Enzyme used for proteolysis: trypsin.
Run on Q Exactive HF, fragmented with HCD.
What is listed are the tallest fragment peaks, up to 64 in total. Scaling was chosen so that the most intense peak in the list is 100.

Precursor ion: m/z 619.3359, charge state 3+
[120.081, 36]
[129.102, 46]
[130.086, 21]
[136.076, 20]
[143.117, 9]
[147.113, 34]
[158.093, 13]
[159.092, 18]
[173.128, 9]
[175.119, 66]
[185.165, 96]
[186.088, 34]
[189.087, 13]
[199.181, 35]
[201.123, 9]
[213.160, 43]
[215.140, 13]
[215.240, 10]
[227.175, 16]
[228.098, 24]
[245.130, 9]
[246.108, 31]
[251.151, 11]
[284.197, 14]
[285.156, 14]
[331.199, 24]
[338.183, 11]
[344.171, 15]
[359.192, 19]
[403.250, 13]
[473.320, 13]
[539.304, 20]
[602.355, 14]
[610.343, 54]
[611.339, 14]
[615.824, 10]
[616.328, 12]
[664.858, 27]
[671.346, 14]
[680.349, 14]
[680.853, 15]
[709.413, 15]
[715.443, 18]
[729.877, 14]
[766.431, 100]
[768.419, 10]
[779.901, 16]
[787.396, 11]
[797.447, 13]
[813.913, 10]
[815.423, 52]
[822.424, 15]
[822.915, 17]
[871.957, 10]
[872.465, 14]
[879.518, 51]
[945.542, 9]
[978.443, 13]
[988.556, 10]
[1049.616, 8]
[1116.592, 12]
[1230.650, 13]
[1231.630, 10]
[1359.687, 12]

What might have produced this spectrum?
LVANVENGNTELEGLRK (0.99)

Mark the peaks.
129.102 = y1-H2O; 130.086 = y1-NH3; 147.113 = y1; 185.165 = a2; 213.160 = b2; 284.197 = b3; 285.156 = int(VAN); 473.320 = y4; 602.355 = y5; 615.824 = y11^2; 616.328 = y11^2 M+1; 671.346 = y12-H2O^2; 680.349 = y12^2; 680.853 = y12^2 M+1; 715.443 = y6; 729.877 = y13^2; 813.913 = y15-NH3^2; 822.424 = y15^2; 871.957 = y16^2; 872.465 = y16^2 M+1; 945.542 = y8; 1116.592 = y10; 1230.650 = y11; 1359.687 = y12

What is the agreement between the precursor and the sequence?
m/z calculated: 619.3339. Resulting error: +3.2 ppm.

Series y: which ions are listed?
y1, y4, y5, y6, y8, y10, y11, y12, y13, y15 and y16.